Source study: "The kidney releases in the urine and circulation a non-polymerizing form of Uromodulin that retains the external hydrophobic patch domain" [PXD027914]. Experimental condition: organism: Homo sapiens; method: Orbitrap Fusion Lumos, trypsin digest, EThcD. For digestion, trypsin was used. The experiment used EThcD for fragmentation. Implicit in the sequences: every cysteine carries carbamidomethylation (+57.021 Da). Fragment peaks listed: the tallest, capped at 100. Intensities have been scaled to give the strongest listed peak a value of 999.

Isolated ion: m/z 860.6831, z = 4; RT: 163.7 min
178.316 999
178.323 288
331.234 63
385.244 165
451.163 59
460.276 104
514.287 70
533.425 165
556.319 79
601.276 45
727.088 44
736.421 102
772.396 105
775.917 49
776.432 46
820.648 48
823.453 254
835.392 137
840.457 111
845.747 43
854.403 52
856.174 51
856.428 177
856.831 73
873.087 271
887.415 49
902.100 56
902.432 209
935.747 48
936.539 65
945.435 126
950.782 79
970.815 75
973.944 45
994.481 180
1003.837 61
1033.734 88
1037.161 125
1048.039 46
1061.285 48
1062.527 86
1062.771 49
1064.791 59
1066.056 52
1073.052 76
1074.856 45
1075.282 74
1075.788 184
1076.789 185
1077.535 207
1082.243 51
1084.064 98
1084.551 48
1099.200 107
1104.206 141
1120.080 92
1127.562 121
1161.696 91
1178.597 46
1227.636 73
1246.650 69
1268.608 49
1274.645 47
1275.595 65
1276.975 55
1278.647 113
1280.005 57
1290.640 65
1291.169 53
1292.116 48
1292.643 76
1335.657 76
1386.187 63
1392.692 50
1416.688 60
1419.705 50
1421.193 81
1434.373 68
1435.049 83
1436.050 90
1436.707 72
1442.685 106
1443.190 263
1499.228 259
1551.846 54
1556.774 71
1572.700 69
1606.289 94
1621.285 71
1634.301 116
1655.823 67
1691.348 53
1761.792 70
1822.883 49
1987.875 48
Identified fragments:
y3 331.23
y4 460.28
y6 736.42
y7 823.45
y8 936.54
y20++ 1120.08
z10 1161.70
z13 1551.85
z13++ 776.43
z14++ 840.46
z18++ 1048.04
z26++ 1443.19
z30++ 1634.30
b11++ 601.28
b23+++ 835.39
b24+++ 873.09
b25+++ 902.10
b28+++ 1037.16
b29+++ 1074.86
c5 556.32
c7 772.40
c8 887.42
c12 1275.60
c17 1761.79
c18++ 945.44
c26++ 1442.69
c27++ 1499.23
c30++ 1655.82
c30+++ 1104.21
y13-NH3++ 775.92
p-H2O++++ 856.17
p-NH3++++ 856.43
Best match: RGDPLDTDTMVGAQASEQQFDKILSYLEIAK (high)
Elemental formula: C149H239N39O52S
Calculated monoisotopic mass: 3438.6977 Da
Precursor mass error: +1.6 ppm
Bonds covered: 18 of 30
Measured neutral mass: 3438.703 Da
Order taken from the database: G2-L5, D6-T7, T9-V11, Q14-E17, Q19-D21, K22-I23